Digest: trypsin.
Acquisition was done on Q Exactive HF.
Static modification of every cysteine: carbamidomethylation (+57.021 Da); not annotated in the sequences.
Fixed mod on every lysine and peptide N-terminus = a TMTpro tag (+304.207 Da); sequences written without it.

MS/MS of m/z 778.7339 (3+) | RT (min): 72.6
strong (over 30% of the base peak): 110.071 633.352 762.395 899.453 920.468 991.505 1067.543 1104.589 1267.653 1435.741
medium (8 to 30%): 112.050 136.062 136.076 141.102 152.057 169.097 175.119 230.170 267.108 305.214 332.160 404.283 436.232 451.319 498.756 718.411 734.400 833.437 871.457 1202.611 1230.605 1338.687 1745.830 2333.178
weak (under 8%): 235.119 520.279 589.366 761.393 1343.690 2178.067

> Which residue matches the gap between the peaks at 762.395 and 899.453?
The residue matching the gap of 137.058 is histidine (H), residue mass 137.059.

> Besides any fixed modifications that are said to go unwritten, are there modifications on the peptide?
No, none.

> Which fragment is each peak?
| m/z | ion |
|---|---|
| 110.071 | Imm-H |
| 136.076 | Imm-Y |
| 141.102 | internal PA-CO |
| 169.097 | internal PA |
| 175.119 | y1 |
| 235.119 | internal HP |
| 267.108 | internal EH |
| 305.214 | intact tag |
| 332.160 | internal PAY |
| 404.283 | b1 |
| 498.756 | b6++ |
| 589.366 | y5 |
| 633.352 | b3 |
| 718.411 | y6 |
| 734.400 | a4 |
| 762.395 | b4 |
| 833.437 | y7 |
| 871.457 | a5 |
| 899.453 | b5 |
| 920.468 | y8 |
| 991.505 | y9 |
| 1067.543 | b7 |
| 1104.589 | y10 |
| 1202.611 | a8 |
| 1230.605 | b8 |
| 1267.653 | y11 |
| 1338.687 | y12 |
| 1343.690 | b9 |
| 1435.741 | y13 |
| 1745.830 | b13 |

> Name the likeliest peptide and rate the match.
VNDEHPAYLASDEITTVR [99%]

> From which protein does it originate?
Dynamin-like GTPase OPA1, mitochondrial (Opa1, Q2TA68), residues 801 to 818.

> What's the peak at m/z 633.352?
The ion b3 accounts for m/z 633.352: the first 3 residues (VND), charge 1+.

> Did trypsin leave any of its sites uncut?
Missed sites: 0.

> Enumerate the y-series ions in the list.
y1, y5, y6, y7, y8, y9, y10, y11, y12 and y13.